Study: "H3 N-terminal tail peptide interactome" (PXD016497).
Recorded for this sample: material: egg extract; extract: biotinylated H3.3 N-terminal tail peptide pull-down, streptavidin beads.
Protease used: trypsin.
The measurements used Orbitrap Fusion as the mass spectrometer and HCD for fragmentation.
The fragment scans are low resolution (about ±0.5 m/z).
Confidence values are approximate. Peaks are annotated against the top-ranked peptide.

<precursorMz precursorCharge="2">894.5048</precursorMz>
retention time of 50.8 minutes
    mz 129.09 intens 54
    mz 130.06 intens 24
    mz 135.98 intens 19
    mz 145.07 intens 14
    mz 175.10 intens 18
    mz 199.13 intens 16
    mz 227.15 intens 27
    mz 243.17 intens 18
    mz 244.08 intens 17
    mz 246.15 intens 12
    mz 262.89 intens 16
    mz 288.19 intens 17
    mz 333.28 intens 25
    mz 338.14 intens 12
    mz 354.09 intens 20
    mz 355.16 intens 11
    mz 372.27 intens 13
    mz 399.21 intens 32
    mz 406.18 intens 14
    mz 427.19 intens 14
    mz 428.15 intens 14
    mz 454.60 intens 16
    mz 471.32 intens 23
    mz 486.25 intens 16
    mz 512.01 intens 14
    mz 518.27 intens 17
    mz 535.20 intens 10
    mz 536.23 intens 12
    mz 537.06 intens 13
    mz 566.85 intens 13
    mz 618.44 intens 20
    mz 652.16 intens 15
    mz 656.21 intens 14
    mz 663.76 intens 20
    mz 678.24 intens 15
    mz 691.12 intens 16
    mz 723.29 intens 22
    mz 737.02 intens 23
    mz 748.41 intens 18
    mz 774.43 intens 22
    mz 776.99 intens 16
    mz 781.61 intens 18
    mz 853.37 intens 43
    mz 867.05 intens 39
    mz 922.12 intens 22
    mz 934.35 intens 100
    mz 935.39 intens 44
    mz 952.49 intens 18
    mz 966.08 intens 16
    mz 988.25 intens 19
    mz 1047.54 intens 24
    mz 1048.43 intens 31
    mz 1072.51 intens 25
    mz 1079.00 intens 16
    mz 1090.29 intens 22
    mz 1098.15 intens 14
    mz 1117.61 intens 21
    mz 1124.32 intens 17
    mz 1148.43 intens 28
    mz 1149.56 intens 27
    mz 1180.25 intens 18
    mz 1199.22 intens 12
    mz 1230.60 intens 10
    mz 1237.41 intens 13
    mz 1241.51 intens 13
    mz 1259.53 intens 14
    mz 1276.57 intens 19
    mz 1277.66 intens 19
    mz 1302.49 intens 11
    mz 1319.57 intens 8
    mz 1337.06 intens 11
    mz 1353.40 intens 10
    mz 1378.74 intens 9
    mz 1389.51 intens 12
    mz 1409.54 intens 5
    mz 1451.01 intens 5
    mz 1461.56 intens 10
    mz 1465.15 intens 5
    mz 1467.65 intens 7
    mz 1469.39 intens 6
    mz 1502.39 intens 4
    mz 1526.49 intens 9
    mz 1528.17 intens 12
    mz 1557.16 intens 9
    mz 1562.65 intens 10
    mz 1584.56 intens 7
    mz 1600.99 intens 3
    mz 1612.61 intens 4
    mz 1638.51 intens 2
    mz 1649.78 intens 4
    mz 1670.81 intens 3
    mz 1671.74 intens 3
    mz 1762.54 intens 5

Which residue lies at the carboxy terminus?
That is lysine (K).

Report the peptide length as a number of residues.
Length: 16 residues.

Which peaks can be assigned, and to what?
y6 (723.29), y8 +PN (934.35), y9 +I (1047.54), y10 +T (1148.43), y11 +Q (1276.57), y14²⁺ +ATL (781.61), b2 +IL (227.15), b4 +AT (399.21), y1-H2O (129.09), b14-H2O (1467.65), a2 (199.13), imm. Y (135.98), y8 13C (935.39)

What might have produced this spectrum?
#1 ILATLQTIPNDAAYRK [0.99]

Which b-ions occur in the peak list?
b2 and b4.